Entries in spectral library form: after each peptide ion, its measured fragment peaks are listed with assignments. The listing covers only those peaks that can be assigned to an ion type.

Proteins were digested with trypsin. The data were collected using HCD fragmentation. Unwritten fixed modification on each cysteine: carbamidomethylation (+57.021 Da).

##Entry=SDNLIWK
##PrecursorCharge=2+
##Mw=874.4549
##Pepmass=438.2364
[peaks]
129.102[495] (y1-H2O+)
130.086[288] (y1-NH3+)
147.113[575] (y1+)
159.092[284] (imm. W)
175.072[285] (a2+)
203.067[272] (b2+)
299.100[67] (b3-H2O+)
317.111[154] (b3+)
333.194[515] (y2+)
446.275[999] (y3+)
559.358[760] (y4+)
656.380[66] (y5-NH3+)
673.400[161] (y5+)
771.415[101] (y6-NH3+)
788.436[63] (y6+)
//
ID confidence: 0.99